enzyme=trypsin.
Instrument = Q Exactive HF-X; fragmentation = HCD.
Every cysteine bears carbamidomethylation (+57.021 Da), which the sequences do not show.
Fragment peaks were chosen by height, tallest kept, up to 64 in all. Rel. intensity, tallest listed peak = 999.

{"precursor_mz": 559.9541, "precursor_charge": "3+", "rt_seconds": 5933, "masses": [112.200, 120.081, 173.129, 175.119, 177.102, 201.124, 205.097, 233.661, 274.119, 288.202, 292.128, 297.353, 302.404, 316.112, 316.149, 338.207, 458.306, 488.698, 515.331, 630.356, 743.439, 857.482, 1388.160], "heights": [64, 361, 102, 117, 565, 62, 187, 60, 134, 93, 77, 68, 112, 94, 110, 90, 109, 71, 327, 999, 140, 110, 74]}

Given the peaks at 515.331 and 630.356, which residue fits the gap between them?
The spacing comes out at 115.025. That corresponds to asparagine (N) with deamidation, residue mass 115.027.

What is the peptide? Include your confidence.
1. GFSLDEATNLN(deam)GGLLR | 99%

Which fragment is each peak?
120.081 is immonium F; 173.129 is internal SL-CO; 175.119 is y1; 177.102 is a2; 201.124 is internal SL; 205.097 is b2; 274.119 is b3-H2O; 288.202 is y2; 292.128 is b3; 316.112 is internal DEA; 316.149 is internal SLD; 458.306 is y4; 515.331 is y5; 630.356 is y6; 743.439 is y7; 857.482 is y8

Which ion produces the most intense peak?
Identity of m/z 630.356: y6 - the last 6 residues (NGGLLR), charge 1+.

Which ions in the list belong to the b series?
b2 and b3.

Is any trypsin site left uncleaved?
None present.

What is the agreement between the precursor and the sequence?
That is an error of +2.1 ppm, since the calculated m/z is 559.9529.